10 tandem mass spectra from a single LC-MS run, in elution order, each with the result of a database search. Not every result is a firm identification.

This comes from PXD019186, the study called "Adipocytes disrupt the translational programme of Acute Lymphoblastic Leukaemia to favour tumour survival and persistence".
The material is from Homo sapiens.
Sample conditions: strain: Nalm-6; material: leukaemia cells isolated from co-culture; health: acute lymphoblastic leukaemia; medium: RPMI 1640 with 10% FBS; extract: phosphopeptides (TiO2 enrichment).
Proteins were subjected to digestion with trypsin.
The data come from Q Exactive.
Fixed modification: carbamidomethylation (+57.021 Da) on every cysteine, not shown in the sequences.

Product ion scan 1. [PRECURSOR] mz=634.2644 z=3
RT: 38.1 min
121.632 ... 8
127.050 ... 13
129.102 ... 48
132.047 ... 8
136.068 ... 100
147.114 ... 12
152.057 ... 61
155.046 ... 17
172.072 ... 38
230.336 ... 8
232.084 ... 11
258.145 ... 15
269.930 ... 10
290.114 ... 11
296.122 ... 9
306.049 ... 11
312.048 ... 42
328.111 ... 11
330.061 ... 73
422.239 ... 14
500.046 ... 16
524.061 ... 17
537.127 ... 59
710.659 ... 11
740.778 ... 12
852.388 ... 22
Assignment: GNYSGNNNNNSNNDFQK, probability 90%
Modifications: none
Matched intensity: 25%
Species: Homo sapiens
Fragment ions:
- 147.114: y1
- 422.239: y3
- 852.388: y7
- 172.072: b2
- 129.102: y1-H2O
- 258.145: y2-NH3
- 155.046: b2-NH3

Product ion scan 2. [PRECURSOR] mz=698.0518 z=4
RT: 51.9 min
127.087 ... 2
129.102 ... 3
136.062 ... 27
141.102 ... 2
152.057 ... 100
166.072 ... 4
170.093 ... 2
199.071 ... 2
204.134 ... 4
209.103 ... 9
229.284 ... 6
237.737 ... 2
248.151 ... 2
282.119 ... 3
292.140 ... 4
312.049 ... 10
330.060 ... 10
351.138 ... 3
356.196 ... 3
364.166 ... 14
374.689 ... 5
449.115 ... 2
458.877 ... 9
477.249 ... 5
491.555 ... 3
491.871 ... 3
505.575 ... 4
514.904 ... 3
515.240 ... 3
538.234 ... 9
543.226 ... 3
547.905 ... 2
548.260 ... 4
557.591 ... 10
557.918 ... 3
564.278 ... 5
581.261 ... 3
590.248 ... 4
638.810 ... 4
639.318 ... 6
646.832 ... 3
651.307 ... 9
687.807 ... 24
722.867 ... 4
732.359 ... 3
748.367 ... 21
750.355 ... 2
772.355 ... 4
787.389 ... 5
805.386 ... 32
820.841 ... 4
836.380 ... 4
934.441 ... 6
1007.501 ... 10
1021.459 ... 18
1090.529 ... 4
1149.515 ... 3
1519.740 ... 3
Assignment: GSHS(ph)PQRPQLHS(ph)PAQSEGPSSLCGK, probability 95%
Modifications: phosphorylation on S4 and phosphorylation on S12
Matched intensity: 38%
Species: Homo sapiens
Fragment ions:
- 204.134: y2
- 364.166: y3
- 477.249: y4
- 564.278: y5
- 651.307: y6
- 748.367: y7
- 374.689: y7++
- 805.386: y8
- 934.441: y9
- 1021.459: y10
- 1149.515: y11
- 282.119: b3
- 449.115: b4
- 820.841: b14++
- 590.248: b15+++
- 129.102: y1-H2O
- 787.389: y8-H2O
- 351.138: b4-H3PO4
- 732.359: b7-H3PO4
- 687.807: b12-H3PO4++

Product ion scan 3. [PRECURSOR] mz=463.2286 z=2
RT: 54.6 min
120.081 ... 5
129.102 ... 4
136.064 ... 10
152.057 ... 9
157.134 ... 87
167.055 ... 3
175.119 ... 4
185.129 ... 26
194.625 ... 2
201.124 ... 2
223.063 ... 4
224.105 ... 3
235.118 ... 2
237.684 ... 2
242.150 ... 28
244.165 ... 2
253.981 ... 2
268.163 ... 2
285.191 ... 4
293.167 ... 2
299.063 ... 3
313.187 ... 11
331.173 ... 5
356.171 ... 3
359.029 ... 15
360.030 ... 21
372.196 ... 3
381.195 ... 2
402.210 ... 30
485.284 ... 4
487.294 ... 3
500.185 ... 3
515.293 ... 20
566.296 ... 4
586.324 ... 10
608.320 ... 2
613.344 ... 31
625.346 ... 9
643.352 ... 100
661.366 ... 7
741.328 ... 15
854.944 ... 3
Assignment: AIGALAS(ph)SR, probability 55%; or AIGALASS(ph)R, probability 45%
Localization is not certain.
Species: Homo sapiens
Fragment ions, assuming the first:
- 175.119: y1
- 500.185: y4
- 741.328: y7
- 185.129: b2
- 242.150: b3
- 313.187: b4
- 331.173: y3-H3PO4
- 402.210: y4-H3PO4
- 515.293: y5-H3PO4
- 643.352: y7-H3PO4
- 157.134: a2
- 285.191: a4

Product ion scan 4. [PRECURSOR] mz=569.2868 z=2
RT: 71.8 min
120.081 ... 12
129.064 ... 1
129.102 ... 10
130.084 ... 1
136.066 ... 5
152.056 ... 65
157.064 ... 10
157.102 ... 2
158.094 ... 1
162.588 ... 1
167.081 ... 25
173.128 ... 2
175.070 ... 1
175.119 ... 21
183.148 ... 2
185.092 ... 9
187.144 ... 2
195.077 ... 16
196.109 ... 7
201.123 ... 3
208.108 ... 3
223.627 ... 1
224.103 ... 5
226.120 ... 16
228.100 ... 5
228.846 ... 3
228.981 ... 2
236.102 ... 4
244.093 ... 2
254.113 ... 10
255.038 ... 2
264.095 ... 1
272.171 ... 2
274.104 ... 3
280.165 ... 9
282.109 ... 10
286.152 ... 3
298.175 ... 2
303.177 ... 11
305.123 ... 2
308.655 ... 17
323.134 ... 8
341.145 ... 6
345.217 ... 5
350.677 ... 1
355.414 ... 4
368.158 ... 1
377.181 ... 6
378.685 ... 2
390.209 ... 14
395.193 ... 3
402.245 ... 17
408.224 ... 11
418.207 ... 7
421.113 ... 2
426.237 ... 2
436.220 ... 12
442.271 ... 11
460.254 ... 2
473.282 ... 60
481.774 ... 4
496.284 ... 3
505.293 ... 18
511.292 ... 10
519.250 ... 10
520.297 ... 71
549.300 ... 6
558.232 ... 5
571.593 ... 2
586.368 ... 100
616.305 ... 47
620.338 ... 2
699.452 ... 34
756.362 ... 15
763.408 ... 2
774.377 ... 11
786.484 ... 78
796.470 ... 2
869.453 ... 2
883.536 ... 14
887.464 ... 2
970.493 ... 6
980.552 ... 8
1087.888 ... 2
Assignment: SS(ph)PSILAVQR, probability 70%; or S(ph)SPSILAVQR, probability 30%
Localization is not certain.
Species: Homo sapiens
Fragment ions, assuming the first:
- 175.119: y1
- 303.177: y2
- 402.245: y3
- 473.282: y4
- 586.368: y5
- 699.452: y6
- 786.484: y7
- 883.536: y8
- 442.271: y8++
- 255.038: b2
- 158.094: y1-NH3
- 286.152: y2-NH3
- 254.113: b3-H3PO4
- 341.145: b4-H3PO4
- 421.113: b4-H2O
- 520.297: prec-H3PO4++
- 167.081: internal PS-H2O
- 173.128: internal SI-CO
- 185.092: internal PS
- 201.123: internal SI
- 280.165: internal PSI-H2O
- 298.175: internal PSI

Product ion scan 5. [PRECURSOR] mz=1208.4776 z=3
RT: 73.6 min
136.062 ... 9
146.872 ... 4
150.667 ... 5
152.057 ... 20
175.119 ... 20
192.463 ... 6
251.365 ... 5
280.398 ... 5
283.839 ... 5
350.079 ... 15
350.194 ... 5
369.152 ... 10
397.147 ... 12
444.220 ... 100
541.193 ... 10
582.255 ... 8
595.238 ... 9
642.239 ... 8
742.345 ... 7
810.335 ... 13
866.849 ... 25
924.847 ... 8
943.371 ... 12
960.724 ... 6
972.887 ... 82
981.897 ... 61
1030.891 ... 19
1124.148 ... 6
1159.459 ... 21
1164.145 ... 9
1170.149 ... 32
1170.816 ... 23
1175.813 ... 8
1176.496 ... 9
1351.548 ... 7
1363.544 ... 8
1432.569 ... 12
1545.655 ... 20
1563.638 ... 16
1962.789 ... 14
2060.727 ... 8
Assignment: DSGHGSTSVDSEGFSIPDTGSHCSSEYAASS(ph)PGDR, probability 80%; or DSGHGSTSVDSEGFSIPDTGSHCSSEYAAS(ph)SPGDR, probability 10%
Localization is not certain.
Species: Homo sapiens
Fragment ions, assuming the first:
- 175.119: y1
- 444.220: y4
- 924.847: y17++
- 2060.727: y19
- 1030.891: y19++
- 397.147: b4
- 541.193: b6
- 642.239: b7
- 943.371: b10
- 1159.459: b12
- 1363.544: b14
- 1563.638: b16
- 742.345: y8-H3PO4
- 1962.789: y19-H3PO4
- 981.897: y19-H3PO4++
- 810.335: b9-H2O
- 1432.569: b15-H2O
- 1545.655: b16-H2O
- 369.152: a4
- 1175.813: prec-H3PO4+++

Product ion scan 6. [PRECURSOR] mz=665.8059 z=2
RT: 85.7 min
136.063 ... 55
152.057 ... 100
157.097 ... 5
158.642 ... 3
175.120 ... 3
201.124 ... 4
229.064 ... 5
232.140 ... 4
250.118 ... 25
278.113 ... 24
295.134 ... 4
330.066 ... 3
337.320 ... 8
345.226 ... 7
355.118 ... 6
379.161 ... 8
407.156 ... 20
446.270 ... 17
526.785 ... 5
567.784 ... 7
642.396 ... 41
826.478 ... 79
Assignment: (pyro)-QS(ph)PEPSPVTLGR, probability 99%
Modifications: cyclisation to pyroglutamate on the N-terminus and phosphorylation on S2
Matched intensity: 47%
Species: Homo sapiens
Fragment ions:
- 175.120: y1
- 232.140: y2
- 345.226: y3
- 446.270: y4
- 642.396: y6
- 826.478: y8
- 526.785: y10++
- 278.113: b3-H3PO4
- 407.156: b4-H3PO4
- 201.124: internal VT

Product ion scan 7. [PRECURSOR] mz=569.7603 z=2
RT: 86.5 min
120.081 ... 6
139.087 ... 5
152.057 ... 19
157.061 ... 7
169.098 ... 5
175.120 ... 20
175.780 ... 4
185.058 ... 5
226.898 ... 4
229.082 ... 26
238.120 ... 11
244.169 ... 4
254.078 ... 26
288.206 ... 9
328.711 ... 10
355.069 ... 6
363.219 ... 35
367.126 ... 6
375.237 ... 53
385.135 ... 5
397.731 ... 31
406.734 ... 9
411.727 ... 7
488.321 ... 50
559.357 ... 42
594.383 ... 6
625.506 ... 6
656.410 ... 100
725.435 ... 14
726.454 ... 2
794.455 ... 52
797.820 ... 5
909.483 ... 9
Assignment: (ac)-ADSS(ph)PALSLR, probability 99%
Modifications: acetylation on the N-terminus and phosphorylation on S4
Matched intensity: 63%
Species: Homo sapiens
Fragment ions:
- 175.120: y1
- 288.206: y2
- 375.237: y3
- 488.321: y4
- 559.357: y5
- 656.410: y6
- 328.711: y6++
- 229.082: b2
- 725.435: y7-H3PO4
- 363.219: y7-H3PO4++
- 406.734: y8-H3PO4++
- 385.135: b4-H3PO4
- 169.098: internal PA

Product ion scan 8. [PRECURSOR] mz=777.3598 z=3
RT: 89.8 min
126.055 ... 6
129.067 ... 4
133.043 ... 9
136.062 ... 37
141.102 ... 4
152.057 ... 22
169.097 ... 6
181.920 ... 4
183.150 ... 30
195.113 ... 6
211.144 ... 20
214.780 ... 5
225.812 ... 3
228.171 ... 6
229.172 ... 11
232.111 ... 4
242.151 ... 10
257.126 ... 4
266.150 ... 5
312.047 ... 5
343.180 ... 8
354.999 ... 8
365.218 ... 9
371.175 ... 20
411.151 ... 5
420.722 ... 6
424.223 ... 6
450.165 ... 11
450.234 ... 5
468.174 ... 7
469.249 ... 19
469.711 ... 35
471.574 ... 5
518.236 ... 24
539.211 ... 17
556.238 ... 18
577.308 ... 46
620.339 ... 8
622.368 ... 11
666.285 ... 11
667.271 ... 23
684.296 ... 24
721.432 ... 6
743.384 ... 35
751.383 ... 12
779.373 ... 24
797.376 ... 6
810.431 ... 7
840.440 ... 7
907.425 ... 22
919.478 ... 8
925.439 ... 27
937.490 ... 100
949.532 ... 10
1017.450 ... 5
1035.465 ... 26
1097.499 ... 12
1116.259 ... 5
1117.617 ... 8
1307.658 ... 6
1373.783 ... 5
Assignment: QPDSGAQIQPLCPPPS(ph)PGTFR, probability 90%
Modifications: phosphorylation on S16
Matched intensity: 70%
Fragment ions:
- 577.308: y5
- 469.711: y8++
- 1035.465: y9
- 518.236: y9++
- 556.238: b6
- 684.296: b7
- 797.376: b8
- 925.439: b9
- 743.384: y7-H3PO4
- 840.440: y8-H3PO4
- 420.722: y8-H3PO4++
- 937.490: y9-H3PO4
- 1017.450: y9-H2O
- 469.249: y9-H3PO4++
- 1307.658: y12-H3PO4
- 411.151: b4-NH3
- 468.174: b5-NH3
- 539.211: b6-NH3
- 666.285: b7-H2O
- 667.271: b7-NH3
- 779.373: b8-H2O
- 907.425: b9-H2O
- 129.067: internal GA
- 183.150: internal PL-CO
- 195.113: internal PP
- 211.144: internal PL
- 242.151: internal QI
- 257.126: internal GAQ
- 371.175: internal PLC
- 133.043: immonium C(cam)

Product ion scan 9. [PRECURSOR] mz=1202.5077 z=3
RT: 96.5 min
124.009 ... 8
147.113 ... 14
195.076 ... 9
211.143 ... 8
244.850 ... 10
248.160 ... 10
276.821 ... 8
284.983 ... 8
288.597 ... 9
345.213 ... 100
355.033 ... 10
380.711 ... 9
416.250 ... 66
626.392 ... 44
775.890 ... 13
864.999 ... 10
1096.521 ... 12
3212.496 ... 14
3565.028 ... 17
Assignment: YMAENPTAGVVQEEEEDNLEYDS(ph)DGNPIAPTK, probability 55%
Fragment ions:
- 147.113: y1
- 248.160: y2
- 345.213: y3
- 416.250: y4
- 626.392: y6
- 1096.521: y11-H3PO4
- 211.143: internal PI

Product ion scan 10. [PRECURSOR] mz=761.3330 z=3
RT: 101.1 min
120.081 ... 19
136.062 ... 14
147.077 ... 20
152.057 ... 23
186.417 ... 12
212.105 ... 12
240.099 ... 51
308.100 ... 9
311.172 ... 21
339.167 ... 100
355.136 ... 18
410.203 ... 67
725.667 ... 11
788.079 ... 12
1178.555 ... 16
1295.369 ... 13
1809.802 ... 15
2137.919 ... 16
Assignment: (pyro)-QQVAFYGQTLGQAQAHS(ph)QEQ, probability 80%; or (pyro)-QQVAFYGQT(ph)LGQAQAHSQEQ, probability 5%
Localization is not certain.
Species: Homo sapiens
Fragment ions, assuming the first:
- 147.077: y1
- 240.099: b2
- 339.167: b3
- 410.203: b4
- 1178.555: y11-H3PO4
- 212.105: a2
- 311.172: a3
- 120.081: immonium F